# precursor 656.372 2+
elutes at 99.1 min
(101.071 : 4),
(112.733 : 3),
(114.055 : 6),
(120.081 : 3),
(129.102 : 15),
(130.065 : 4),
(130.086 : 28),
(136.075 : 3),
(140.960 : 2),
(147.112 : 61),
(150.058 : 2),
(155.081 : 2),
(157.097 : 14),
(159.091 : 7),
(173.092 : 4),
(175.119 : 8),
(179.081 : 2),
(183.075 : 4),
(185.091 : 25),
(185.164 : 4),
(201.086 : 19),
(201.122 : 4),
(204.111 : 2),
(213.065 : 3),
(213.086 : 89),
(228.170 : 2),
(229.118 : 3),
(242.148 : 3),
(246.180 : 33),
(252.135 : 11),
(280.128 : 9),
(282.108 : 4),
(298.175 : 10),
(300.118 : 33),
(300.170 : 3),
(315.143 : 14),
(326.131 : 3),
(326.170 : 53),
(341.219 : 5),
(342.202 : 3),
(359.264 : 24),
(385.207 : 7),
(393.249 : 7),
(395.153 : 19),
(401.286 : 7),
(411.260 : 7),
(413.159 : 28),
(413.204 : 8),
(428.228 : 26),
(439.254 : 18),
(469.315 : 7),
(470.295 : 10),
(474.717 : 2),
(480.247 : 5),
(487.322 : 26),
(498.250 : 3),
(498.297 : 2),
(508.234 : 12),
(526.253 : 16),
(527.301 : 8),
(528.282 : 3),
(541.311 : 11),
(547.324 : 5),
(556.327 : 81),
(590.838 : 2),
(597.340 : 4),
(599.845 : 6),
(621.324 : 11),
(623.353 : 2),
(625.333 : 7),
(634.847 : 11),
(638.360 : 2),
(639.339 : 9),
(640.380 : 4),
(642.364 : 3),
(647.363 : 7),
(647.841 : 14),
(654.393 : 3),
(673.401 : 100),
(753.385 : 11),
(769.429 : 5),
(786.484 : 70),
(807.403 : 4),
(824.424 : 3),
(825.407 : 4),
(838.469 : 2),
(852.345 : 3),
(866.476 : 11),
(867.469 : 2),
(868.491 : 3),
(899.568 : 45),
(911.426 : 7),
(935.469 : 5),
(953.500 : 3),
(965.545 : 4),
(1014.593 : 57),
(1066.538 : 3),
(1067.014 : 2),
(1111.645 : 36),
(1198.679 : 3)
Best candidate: [Acetyl]-ASPDLLWQLVK 99%
Formula: C62H98N14O17
Cleavages seen: 10 of 10
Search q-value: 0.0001
Peak assignments:
- 147.112: y1
- 246.180: y2
- 359.264: y3
- 487.322: y4
- 673.401: y5
- 786.484: y6
- 899.568: y7
- 1014.593: y8
- 1111.645: y9
- 556.327: y9²⁺
- 1198.679: y10
- 599.845: y10²⁺
- 114.055: b1
- 201.086: b2
- 526.253: b5
- 639.339: b6
- 825.407: b7
- 129.102: y1-H2O
- 130.086: y1-NH3
- 228.170: y2-H2O
- 469.315: y4-H2O
- 470.295: y4-NH3
- 547.324: y9-H2O²⁺
- 590.838: y10-H2O²⁺
- 183.075: b2-H2O
- 280.128: b3-H2O
- 395.153: b4-H2O
- 508.234: b5-H2O
- 621.324: b6-H2O
- 807.403: b7-H2O
- 173.092: a2
- 498.250: a5
- 647.363: precursor-H2O²⁺
- 157.097: internal SP-CO
- 185.091: internal SP
- 201.122: internal DL-CO
- 213.086: internal PD
- 229.118: internal DL
- 242.148: internal QL
- 282.108: internal SPD-H2O
- 300.118: internal SPD
- 300.170: internal LW
- 315.143: internal WQ
- 326.170: internal PDL
- 341.219: internal QLV
- 342.202: internal DLL
- 413.204: internal SPDL
- 428.228: internal LWQ
- 439.254: internal PDLL
- 528.282: internal DLLW
- 541.311: internal LLWQ
- 625.333: internal PDLLW
- 753.385: internal PDLLWQ
- 101.071: immonium Q
- 159.091: immonium W

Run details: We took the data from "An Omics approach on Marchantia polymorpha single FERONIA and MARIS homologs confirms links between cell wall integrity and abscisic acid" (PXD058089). Taxon: Marchantia polymorpha. Sample details: run type: fraction series; material: thallus with rhizoids; pooled conditions: Tak-1, Tak-2, Mpfer-1, Mpmri-1; extract: strong cation exchange fractionation; fraction: SCX fraction 5. Peptides were generated by digestion with trypsin. Peptides were fragmented with HCD and the spectra were recorded on Q Exactive Plus.